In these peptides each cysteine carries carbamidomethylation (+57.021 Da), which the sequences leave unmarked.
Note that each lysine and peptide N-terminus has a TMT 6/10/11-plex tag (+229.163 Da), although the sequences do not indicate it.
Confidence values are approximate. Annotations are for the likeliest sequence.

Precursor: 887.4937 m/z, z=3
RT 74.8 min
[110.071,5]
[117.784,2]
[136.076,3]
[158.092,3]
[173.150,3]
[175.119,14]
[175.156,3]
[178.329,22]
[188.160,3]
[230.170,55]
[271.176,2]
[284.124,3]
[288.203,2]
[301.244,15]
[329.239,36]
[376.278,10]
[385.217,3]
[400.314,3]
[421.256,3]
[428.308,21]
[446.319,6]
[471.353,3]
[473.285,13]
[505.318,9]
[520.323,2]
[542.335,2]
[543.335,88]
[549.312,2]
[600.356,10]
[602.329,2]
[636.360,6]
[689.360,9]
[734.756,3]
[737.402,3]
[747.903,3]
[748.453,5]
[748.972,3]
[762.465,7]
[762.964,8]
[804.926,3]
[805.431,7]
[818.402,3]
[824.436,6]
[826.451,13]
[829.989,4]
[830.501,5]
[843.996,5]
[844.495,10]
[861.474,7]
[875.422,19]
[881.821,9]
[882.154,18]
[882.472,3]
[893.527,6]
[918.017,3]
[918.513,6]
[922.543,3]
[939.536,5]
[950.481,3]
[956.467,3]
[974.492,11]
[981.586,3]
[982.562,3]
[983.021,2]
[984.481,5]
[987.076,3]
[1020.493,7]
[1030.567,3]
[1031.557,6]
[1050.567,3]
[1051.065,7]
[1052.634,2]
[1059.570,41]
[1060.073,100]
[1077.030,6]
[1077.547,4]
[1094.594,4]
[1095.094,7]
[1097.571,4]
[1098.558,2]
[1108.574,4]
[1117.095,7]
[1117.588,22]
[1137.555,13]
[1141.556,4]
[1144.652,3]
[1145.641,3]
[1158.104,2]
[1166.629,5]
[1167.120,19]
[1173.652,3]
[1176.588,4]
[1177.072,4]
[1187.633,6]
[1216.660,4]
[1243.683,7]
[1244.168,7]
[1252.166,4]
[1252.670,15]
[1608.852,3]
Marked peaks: 175.119: y(1) +R, 288.203: y(2) +I, 473.285: y(4) +AN, 602.329: y(5) +E, 689.360: y(6) +S, 818.402: y(7) +E, 875.422: y(8) +G, 974.492: y(9) +V, 1137.555: y(10) +Y, 747.903: y(11)++ +K, 1608.852: y(12) +N, 804.926: y(12)++, 861.474: y(13)++ +L, 918.017: y(14)++ +I, 1059.570: y(17)++ +GPE, 1117.095: y(18)++ +N(+0.98), 1166.629: y(19)++ +V, 329.239: b(1) +V, 428.308: b(2) +V, 543.335: b(3) +N(+0.98), 600.356: b(4) +G, 826.451: b(6) +PE, 939.536: b(7) +I, 762.465: b(10)++ +LNK, 843.996: b(11)++ +Y, 893.527: b(12)++ +V, 1094.594: b(16)++, 1243.683: b(19)++ +ANI, 158.092: y(1)-NH3, 271.176: y(2)-NH3, 385.217: y(3)-NH3, 1050.567: y(17)-H2O++, 1051.065: y(17)-NH3++, 1108.574: y(18)-NH3++, 1158.104: y(19)-NH3++, 301.244: a(1), 400.314: a(2), 881.821: precursor-NH3+++, 284.124: int GPE, 748.453: int LNKY, 136.076: Y immonium, 230.170: cleaved tag, 762.964: b(10)++ M+1, 844.495: b(11)++ M+1, 882.154: precursor-NH3+++ M+1, 1060.073: y(17)++ M+1, 1095.094: b(16)++ M+1
Best match: VVN(+0.98)GPEILNKYVGESEANIR (firm, 99%)
Modifications: deamidation on N3
Formula: C112[13C]8H196N28[15N]2O37
Cleavages seen: 17 of 19
Order not shown by the fragments: P5-E6, A17-N18

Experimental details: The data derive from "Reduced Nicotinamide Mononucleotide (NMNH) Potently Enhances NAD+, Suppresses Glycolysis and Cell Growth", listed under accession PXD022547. Source organism: Homo sapiens. For digestion, trypsin was used. For these measurements the instrument was Orbitrap Fusion Lumos and fragmentation was done by HCD.